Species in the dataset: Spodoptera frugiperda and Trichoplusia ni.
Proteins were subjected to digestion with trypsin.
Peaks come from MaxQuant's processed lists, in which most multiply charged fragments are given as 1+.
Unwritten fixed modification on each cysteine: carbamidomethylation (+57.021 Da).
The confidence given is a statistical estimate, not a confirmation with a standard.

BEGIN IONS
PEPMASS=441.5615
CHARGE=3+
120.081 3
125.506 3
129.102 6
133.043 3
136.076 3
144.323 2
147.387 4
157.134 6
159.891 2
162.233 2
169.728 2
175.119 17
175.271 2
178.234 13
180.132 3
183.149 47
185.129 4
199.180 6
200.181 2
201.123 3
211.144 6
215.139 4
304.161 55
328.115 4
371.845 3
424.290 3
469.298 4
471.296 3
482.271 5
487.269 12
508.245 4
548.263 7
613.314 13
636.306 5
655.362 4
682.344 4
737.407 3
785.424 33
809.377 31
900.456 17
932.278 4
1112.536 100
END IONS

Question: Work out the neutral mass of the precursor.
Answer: From (m/z − 1.00728) × 3 we get 1321.663 Da.

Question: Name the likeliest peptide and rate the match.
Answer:
- PLPDDLPRDER	99%

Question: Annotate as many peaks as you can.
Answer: 175.119 = y1; 183.149 = a2; 211.144 = b2; 304.161 = y2; 328.115 = internal PDD; 482.271 = internal DLPR; 508.245 = y8++; 548.263 = y9-NH3++; 613.314 = y10++; 785.424 = y6; 900.456 = y7; 1112.536 = y9

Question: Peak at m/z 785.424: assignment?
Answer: Ion y6 is the peak at m/z 785.424: the last 6 residues (LPRDER), charge 1+.

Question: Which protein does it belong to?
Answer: Eukaryotic translation initiation factor 4B (LOC113503740, A0A7E5WMP7, Trichoplusia ni), residues 526 to 536.

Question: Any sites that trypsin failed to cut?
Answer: Yes, 1: after R8.

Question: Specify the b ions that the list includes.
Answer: b2.